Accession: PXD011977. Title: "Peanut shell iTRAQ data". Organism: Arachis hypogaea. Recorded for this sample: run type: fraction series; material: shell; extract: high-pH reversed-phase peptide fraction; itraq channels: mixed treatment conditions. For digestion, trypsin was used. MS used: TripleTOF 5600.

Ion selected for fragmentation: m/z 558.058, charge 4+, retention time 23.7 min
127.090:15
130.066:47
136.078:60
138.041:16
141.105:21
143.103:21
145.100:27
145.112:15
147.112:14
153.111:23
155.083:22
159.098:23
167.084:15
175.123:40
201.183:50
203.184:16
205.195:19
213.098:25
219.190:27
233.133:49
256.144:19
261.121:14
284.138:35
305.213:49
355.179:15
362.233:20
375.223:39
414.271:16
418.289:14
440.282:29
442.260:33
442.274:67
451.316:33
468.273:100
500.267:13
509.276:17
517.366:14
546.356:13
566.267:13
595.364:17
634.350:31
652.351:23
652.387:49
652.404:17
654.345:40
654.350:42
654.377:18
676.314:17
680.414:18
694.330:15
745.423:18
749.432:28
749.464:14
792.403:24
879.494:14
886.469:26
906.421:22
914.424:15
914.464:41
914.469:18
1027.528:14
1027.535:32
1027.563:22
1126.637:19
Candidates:
#1 (+304.21)-HPDPYIVPWAPGGSK(+304.21) (firm, 99%)
PTMs: an iTRAQ 8-plex tag on the N-terminus and an iTRAQ 8-plex tag on K15; Chemical formula: C91[13C]14H157N25[15N]2O26; Monoisotopic mass: 2228.2203 Da; Explained intensity: 29%; Bonds covered: 9 of 14; Measured neutral mass: 2228.203 Da; Residues whose order the peaks leave open: P2-D3, P4-Y5, P8-A10, G13-S14
Fragment assignments:
- immonium Y, 136.078
- whole tag, 305.213
- y5^2, 375.223
- a1, 414.271
- b1, 442.274
- y1, 451.316
- PWAPGG internal, 566.267
- y3, 595.364
- y4, 652.387
- b3, 654.350
- y5, 749.432
- a5, 886.469
- b5, 914.469
- b6, 1027.563
- b7, 1126.637